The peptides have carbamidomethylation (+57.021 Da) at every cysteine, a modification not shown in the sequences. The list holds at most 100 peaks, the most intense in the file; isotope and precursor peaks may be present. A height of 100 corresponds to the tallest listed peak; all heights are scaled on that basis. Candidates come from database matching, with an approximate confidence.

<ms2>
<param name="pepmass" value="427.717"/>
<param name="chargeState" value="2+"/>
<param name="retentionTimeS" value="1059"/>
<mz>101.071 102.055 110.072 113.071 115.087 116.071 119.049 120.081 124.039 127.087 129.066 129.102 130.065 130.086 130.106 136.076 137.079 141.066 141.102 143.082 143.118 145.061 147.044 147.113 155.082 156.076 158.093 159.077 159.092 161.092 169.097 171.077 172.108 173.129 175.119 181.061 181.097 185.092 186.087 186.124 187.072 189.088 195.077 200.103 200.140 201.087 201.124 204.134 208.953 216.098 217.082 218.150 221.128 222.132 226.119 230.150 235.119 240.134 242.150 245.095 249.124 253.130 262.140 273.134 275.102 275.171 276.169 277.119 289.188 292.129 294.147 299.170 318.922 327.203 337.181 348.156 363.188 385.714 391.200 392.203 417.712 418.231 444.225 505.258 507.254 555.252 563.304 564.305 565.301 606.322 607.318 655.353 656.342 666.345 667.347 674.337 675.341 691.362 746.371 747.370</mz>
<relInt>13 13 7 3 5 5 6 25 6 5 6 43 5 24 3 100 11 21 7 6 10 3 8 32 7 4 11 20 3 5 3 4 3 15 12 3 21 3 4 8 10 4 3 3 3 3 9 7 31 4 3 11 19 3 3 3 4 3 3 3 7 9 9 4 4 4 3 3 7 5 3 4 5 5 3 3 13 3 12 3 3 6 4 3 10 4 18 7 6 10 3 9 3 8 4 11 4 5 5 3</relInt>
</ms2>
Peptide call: YQSLTDK
Reliability: 99%
PTMs: none
Molecular formula: C37H59N9O14
Calculated mass: 853.4181 Da
Bond coverage: 5 of 6
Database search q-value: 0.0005
Protein: Histidine kinase/HSP90-like ATPase domain-containing protein (D9Q98_006925, A0A9D4YUR1)
Position in protein: 65-71
Observed mass: 853.419 Da
Order not shown by the fragments: S3-L4
Interpreted peaks:
147.113,y(1)
262.140,y(2)
363.188,y(3)
563.304,y(5)
691.362,y(6)
292.129,b(2)
129.102,y(1)-H2O
130.086,y(1)-NH3
674.337,y(6)-NH3
337.181,y(6)-H2O++
275.102,b(2)-NH3
101.071,immonium Q
136.076,immonium Y
130.106,y(1)-H2O iso1
137.079,immonium Y iso1
564.305,y(5) iso1
675.341,y(6)-NH3 iso1

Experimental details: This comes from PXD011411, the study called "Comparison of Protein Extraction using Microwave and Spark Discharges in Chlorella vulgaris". Sample organism: Chlorella vulgaris. Sample details: material: whole cells; treatment: spark discharge; extract: pellet; time: directly processed. The digesting enzyme was trypsin. Setup: Q Exactive, HCD.